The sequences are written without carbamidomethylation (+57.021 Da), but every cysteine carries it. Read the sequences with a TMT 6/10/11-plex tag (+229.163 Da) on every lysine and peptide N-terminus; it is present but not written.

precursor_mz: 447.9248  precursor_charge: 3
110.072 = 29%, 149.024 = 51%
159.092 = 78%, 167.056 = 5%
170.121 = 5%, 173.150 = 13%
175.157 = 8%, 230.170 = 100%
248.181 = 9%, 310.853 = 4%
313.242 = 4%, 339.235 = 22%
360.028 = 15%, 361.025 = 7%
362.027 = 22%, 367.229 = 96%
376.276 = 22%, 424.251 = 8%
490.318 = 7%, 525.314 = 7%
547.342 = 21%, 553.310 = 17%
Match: HWIEGNK
Posterior probability: 98%
Other possibilities: -
Mods: only the fixed ones; Intensity explained: 72%; Backbone bonds with an ion: 5 of 6; From protein: Cellular retinol-binding protein type II (rbp2b, Q6IVM1); Position in protein: 109-115; Species: Danio rerio; Observed mass: 1340.753 Da
Identified fragments: {"y1": 376.28, "y2": 490.32, "y3": 547.34, "b1": 367.23, "b2": 553.31, "a1": 339.24, "a2": 525.31, "Imm-H": 110.07, "Imm-W": 159.09, "intact tag": 230.17}

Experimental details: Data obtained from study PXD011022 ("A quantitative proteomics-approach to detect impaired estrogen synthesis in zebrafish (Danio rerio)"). organism=Danio rerio. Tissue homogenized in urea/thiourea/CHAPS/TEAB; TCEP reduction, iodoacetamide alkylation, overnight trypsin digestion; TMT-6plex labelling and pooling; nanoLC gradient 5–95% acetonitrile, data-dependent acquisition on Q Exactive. The sample: material: liver; time: 21 days exposure. The digestion used trypsin. MS used: Q Exactive.